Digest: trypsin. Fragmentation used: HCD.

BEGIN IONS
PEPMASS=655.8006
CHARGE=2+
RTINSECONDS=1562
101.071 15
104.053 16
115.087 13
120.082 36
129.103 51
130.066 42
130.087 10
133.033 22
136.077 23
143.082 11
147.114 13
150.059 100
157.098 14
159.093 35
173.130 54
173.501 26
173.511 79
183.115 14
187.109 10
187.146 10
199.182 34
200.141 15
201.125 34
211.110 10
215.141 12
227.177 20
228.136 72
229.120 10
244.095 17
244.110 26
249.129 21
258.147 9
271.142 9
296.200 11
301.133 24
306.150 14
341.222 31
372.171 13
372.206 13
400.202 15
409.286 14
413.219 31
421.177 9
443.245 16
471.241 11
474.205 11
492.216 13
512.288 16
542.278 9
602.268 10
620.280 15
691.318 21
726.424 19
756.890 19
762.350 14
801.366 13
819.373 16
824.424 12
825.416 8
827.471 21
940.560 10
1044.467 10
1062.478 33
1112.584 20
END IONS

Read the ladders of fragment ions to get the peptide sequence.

A neutral mass of 1309.587 Da follows from the precursor at m/z 655.8006 with charge 2+.

Reading from the C-terminal end, the y series starts at water plus a proton (19.018):
y1 150.059: +131.041 = M
y2 249.129: +99.070 = V
y3 306.150: +57.021 = G
Gap from the last y ion to MH+: 1004.44 = a gap (residues unknown)

b-ion series, N-terminus onward, starting at 1.007 (a proton):
b2 143.082: +142.075 = maybe A + A
b3 271.142: +128.060 = Q
b(n) 620.280: +349.138 = a gap consistent with W + Y
b(n) 691.318: +71.038 = A
b(n) 762.350: +71.032 = A
b(n) 819.373: +57.023 = G
b(n) 1062.478: +243.105 = a gap consistent with D + K, or D + Q, or E + N, or G + W
From the last b ion to the whole peptide (MH+ - H2O): 230.11 = a gap consistent with E + T, or M + V

The complement of y 306.150 lies 186.08 from b 819.373: W

These singly charged ions give only part of the sequence: (142.075 Da)Q(349.138 Da)AAGWGVM.

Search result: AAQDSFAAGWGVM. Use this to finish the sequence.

AA accounts for the 142.075 gap (calc. 142.074).
DSF accounts for the 349.138 gap (calc. 349.127).
Peptide mass: 1309.576 Da (calculated).

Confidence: confident, 99%
Peak identities: y1 at 150.059, F immonium at 120.082, W immonium at 159.093, b11 at 1062.478, internal GWG at 301.133, b7 at 691.318, y2 at 249.129, b9 at 819.373, M immonium at 104.053, internal GWGV at 400.202, Q immonium at 101.071, b6 at 620.280, b8 at 762.350, y3 at 306.150, b9-H2O at 801.366, internal AGWG at 372.171, a2 at 115.087, b2 at 143.082, b6-H2O at 602.268, b11-H2O at 1044.467, internal DSFA at 421.177, b3 at 271.142